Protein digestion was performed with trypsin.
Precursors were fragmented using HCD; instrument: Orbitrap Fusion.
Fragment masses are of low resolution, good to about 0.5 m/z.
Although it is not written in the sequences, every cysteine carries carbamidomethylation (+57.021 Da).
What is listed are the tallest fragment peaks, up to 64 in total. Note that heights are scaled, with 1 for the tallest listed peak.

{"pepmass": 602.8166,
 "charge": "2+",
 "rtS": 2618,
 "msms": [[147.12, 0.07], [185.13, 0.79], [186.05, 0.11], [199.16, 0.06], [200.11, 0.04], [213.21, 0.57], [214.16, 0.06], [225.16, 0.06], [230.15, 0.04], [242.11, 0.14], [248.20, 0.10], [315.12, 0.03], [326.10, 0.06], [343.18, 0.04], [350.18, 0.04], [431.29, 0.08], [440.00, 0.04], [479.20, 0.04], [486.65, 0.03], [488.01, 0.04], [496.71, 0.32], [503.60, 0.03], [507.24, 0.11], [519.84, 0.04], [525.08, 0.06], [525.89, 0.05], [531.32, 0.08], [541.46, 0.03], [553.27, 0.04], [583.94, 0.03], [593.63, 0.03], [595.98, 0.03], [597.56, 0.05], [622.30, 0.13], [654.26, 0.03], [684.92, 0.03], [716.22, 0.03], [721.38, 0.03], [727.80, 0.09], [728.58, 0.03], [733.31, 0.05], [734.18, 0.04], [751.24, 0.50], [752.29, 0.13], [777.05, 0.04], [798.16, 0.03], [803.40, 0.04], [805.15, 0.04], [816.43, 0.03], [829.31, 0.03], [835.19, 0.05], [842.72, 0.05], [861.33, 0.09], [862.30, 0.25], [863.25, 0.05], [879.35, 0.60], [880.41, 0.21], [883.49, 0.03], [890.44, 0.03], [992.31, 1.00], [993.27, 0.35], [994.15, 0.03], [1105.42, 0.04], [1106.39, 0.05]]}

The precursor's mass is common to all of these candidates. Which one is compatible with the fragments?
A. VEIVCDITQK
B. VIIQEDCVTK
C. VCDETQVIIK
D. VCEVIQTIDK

B. b and y ions with a match: 6 for A, 13 for B, 4 for C and 5 for D.

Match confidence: high
Peak assignments:
* 147.12 = y1
* 185.13 = a2
* 213.21 = b2
* 230.15 = y2-H2O
* 248.20 = y2
* 326.10 = b3
* 496.71 = y8 2+
* 507.24 = y4
* 553.27 = y9 2+
* 622.30 = y5
* 733.31 = y6-H2O
* 751.24 = y6
* 752.29 = y6 iso1
* 861.33 = y7-H2O
* 862.30 = y7-NH3
* 863.25 = y7-NH3 iso1
* 879.35 = y7
* 880.41 = y7 iso1
* 992.31 = y8
* 993.27 = y8 iso1
* 1105.42 = y9